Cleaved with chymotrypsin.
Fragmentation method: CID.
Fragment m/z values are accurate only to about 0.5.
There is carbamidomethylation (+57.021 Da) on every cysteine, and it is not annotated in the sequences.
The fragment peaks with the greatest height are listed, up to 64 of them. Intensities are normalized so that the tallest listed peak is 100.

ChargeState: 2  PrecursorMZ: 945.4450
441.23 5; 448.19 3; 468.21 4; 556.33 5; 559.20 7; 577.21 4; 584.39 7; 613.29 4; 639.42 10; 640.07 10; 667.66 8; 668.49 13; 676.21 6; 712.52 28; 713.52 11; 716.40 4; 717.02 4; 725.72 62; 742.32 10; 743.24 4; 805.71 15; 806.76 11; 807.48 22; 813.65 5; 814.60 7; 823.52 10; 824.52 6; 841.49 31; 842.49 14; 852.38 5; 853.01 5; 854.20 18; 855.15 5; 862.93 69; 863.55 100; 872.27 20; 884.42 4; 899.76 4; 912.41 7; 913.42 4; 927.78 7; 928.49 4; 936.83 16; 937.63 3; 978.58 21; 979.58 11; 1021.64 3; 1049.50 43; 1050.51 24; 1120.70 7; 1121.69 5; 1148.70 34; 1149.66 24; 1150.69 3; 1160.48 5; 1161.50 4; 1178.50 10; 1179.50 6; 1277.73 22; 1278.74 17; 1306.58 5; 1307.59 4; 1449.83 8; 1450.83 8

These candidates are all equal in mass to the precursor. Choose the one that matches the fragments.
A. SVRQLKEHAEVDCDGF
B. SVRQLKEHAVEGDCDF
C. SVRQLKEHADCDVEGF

The answer is B.

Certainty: 99%
What each peak is: 441.23 [y(3)], 584.39 [b(5)], 613.29 [y(5)], 639.42 [b(11)^2], 712.52 [b(6)], 713.52 [b(6) M+1], 725.72 [b(13)^2], 742.32 [y(6)], 743.24 [y(6) M+1], 805.71 [b(14)^2], 813.65 [a(7)], 823.52 [b(7)-18], 841.49 [b(7)], 842.49 [b(7) M+1], 862.93 [b(15)^2], 912.41 [y(8)], 913.42 [y(8) M+1], 978.58 [b(8)], 979.58 [b(8) M+1], 1021.64 [a(9)], 1049.50 [y(9)], 1050.51 [y(9) M+1], 1120.70 [a(10)], 1148.70 [b(10)], 1149.66 [b(10) M+1], 1160.48 [y(10)-18], 1161.50 [y(10)-18 M+1], 1178.50 [y(10)], 1179.50 [y(10) M+1], 1277.73 [b(11)], 1278.74 [b(11) M+1], 1306.58 [y(11)], 1307.59 [y(11) M+1], 1449.83 [b(13)], 1450.83 [b(13) M+1]